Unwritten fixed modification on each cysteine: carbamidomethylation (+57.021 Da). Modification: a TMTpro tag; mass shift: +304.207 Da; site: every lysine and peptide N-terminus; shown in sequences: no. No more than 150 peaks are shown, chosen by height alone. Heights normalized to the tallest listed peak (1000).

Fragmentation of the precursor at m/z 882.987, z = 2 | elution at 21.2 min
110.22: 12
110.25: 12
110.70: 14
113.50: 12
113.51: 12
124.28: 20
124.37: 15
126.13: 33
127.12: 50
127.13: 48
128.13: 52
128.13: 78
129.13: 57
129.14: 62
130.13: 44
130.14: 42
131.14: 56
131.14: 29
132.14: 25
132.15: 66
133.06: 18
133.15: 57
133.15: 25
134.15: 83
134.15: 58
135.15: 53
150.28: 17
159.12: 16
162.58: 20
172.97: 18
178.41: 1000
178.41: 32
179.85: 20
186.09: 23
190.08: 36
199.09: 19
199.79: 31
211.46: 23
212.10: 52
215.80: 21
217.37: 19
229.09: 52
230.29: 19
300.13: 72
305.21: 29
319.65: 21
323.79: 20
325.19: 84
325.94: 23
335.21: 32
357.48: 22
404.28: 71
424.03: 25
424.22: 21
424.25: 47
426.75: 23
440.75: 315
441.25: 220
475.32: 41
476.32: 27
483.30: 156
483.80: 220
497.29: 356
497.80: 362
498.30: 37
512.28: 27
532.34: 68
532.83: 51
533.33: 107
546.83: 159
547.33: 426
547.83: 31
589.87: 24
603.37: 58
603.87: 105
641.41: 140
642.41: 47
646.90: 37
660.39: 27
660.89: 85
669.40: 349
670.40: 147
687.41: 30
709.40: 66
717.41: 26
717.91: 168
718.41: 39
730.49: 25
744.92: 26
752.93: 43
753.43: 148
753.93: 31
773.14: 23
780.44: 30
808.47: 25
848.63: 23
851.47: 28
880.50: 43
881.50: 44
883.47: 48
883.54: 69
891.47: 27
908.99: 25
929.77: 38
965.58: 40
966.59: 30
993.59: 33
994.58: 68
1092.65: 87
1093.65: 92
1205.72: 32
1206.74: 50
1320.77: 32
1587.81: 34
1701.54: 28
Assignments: 190.08 [y2]; 404.28 [b1]; 475.32 [b2]; 532.34 [b3]; 669.40 [b4]; 880.50 [b6]; 993.59 [b7]; 497.29 [b7(2+)]; 1092.65 [b8]; 546.83 [b8(2+)]; 1205.72 [b9]; 603.37 [b9(2+)]; 660.39 [b10(2+)]; 717.41 [b11(2+)]; 752.93 [b12(2+)]; 641.41 [a4]; 965.58 [a7]; 300.13 [internal-NNA]; 325.19 [internal-PNI]; 424.25 [internal-PNIV]; 305.21 [intact tag]; 126.13 [reporter]; 127.12 [reporter]; 127.13 [reporter]; 128.13 [reporter]; 128.13 [reporter]; 129.13 [reporter]; 129.14 [reporter]; 130.13 [reporter]; 130.14 [reporter]; 131.14 [reporter]; 131.14 [reporter]; 132.14 [reporter]; 132.15 [reporter]; 133.15 [reporter]; 133.15 [reporter]; 134.15 [reporter]; 134.15 [reporter]; 135.15 [reporter]; 476.32 [b2 13C]; 497.80 [b7(2+) 13C]; 498.30 [b7(2+) 13C2]; 642.41 [a4 13C]; 670.40 [b4 13C]; 881.50 [b6 13C]; 966.59 [a7 13C]; 1093.65 [b8 13C]
Ranking: {"VAGHPNIVINNAAGN": "very strong, 99%"}
Modified residues: only the fixed ones
Elemental formula: C70[13C]7H126N22[15N]2O23
Calculated mass: 1763.9603 Da
Backbone bonds with an ion: 12 of 14
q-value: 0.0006
Protein match: 2,4-dienoyl-CoA reductase [(3E)-enoyl-CoA-producing], mitochondrial (DECR1, Q16698)
Residues: 134-148

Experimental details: The sample is from Homo sapiens. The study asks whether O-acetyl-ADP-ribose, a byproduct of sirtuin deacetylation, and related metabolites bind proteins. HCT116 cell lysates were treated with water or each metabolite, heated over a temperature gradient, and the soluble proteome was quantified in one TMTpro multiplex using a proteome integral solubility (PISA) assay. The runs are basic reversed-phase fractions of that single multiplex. The sample: strain: HCT116; material: cell lysate; extract: soluble fraction after 48-58 °C heat gradient; multiplexed treatments: water control, O-acetyl-ADP-ribose, ADP-ribose, nicotinamide, NAD, AMP (1 mM each). Enzyme: trypsin. The fragmentation method was HCD, and the measurements were made on Orbitrap Fusion Lumos.